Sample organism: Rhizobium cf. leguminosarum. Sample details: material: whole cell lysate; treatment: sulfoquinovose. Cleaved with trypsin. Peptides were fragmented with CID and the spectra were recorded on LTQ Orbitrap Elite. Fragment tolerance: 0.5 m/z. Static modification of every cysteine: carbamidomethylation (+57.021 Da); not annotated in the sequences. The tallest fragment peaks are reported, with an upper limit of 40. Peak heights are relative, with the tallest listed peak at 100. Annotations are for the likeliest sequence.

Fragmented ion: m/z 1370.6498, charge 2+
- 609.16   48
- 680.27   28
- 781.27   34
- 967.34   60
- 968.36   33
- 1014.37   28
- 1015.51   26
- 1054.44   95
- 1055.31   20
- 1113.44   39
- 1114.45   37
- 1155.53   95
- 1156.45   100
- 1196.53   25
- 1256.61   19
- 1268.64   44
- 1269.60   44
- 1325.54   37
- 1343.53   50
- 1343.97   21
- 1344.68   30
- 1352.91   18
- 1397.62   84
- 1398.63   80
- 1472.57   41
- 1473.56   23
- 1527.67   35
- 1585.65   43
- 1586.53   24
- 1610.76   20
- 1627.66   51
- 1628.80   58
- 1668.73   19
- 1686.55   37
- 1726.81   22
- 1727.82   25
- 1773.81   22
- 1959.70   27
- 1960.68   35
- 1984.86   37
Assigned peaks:
y10	1054.44
y11	1155.53
y13	1397.62
y13 iso1	1398.63
y9	967.34
y15 iso1	1628.80
y15	1627.66
b12	1343.53
y5	609.16
y12	1268.64
b14	1585.65
b13	1472.57
b10	1113.44
y18	1984.86
b12-18	1325.54
b18 iso1	1960.68
y7	781.27
y9 iso1	968.36
y6	680.27
b9	1014.37
b18	1959.70
b11-18	1196.53
y16 iso1	1727.82
b14 iso1	1586.53
b13 iso1	1473.56
b16	1773.81
y16	1726.81
y10 iso1	1055.31
y15-17	1610.76
b15-18	1668.73
Sequence: ELAEEIAEEVTEELTSDATALFSDK
Est. probability: 0.45
Competing matches: ELAEEIAEEVTEEITSDATALFSDK (confidence 0.45)
The sequence fits with Ile and with Leu.